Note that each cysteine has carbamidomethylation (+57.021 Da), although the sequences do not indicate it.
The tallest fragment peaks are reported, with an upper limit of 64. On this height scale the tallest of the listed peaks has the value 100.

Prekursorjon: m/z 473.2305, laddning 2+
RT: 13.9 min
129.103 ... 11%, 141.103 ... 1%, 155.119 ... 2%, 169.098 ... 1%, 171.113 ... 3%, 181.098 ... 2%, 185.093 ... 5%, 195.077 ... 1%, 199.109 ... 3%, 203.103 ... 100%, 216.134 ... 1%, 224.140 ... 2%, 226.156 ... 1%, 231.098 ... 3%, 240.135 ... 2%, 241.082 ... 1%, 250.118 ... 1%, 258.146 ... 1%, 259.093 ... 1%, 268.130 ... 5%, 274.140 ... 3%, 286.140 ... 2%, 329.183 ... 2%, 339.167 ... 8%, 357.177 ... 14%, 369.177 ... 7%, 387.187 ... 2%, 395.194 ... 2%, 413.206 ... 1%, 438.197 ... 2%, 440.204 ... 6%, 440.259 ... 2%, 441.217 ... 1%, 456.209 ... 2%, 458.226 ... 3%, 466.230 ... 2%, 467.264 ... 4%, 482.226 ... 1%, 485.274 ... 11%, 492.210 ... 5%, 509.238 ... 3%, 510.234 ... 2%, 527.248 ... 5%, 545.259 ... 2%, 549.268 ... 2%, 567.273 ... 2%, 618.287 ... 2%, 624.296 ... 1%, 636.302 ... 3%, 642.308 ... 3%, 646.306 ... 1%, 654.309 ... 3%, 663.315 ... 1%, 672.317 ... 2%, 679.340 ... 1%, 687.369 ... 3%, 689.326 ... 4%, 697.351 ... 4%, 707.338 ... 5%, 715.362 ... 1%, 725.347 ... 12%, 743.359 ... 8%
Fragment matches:
- 203.10: y2 +PS
- 274.14: y3 +A
- 687.37: y7
- 259.09: b2 +EE
- 387.19: b3 +K
- 672.32: b6 +PTS
- 743.36: b7 +A
- 185.09: y2-18
- 241.08: b2-18
- 369.18: b3-18
- 466.23: b4-18
- 567.27: b5-18
- 654.31: b6-18
- 725.35: b7-18
- 231.10: a2
- 715.36: a7
- 141.10: int(AP-28)
- 169.10: int(AP)
- 171.11: int(PT-28)
- 181.10: int(PT-18)
- 199.11: int(PT)
- 226.16: int(KP)
- 240.14: int(EK-18)
- 258.15: int(EK)
- 268.13: int(PTS-18)
- 286.14: int(PTS)
- 357.18: int(PTSA)
Peptide call: EEKPTSAPS (0.95)
Precursor mass error: +1.4 ppm
From protein: Alpha-crystallin A chain (CRYAA, P02489)
Position in protein: 164-172
Organism: Homo sapiens
Order not fixed by the main ion series: P4-S6, P8-S9

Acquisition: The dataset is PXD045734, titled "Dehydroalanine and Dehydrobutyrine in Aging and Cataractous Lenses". Organism of origin: Homo sapiens. Sample conditions: material: lens fiber cells; extract: urea-insoluble fraction. Digestion protease: trypsin. Acquisition details: instrument Q Exactive, fragmentation HCD.